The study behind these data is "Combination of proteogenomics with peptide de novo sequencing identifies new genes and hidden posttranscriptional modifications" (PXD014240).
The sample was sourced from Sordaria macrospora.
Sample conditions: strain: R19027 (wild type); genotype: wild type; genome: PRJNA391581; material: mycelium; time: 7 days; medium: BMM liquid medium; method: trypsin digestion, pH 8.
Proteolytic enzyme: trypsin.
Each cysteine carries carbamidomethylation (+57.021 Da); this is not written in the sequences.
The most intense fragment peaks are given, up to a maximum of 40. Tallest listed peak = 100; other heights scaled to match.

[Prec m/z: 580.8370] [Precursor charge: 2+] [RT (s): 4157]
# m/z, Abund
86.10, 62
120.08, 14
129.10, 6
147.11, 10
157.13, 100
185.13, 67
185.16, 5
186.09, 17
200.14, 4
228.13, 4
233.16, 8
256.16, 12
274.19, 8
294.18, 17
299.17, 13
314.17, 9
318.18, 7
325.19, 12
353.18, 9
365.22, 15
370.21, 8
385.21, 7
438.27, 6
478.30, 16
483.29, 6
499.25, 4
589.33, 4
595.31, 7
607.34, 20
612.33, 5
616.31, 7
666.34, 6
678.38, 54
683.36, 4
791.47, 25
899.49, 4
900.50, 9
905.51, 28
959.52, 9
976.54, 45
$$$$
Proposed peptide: ALANLAELAFK [almost certain, 99%]
Monoisotopic mass: 1159.6601 Da
Error: -0.6 ppm
Intensity explained: 88%
Backbone bonds with an ion: 9 of 10
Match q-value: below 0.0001
Matched peaks: {"a2": 157.13, "b2": 185.13, "L/I immonium": 86.10, "y6": 678.38, "y9": 976.54, "y8": 905.51, "y7": 791.47, "y5": 607.34, "y2": 294.18, "internal-AN": 186.09, "y4": 478.30, "y3": 365.22, "F immonium": 120.08, "internal-LAN": 299.17, "b3": 256.16, "y1": 147.11, "internal-LAE": 314.17, "b4-NH3": 353.18, "y9-NH3": 959.52, "b4": 370.21, "internal-AELA": 385.21, "y1-H2O": 129.10, "b7-NH3": 666.34, "b5": 483.29, "internal-NL": 228.13, "internal-NL-CO": 200.14, "b7": 683.36, "y5-H2O": 589.33}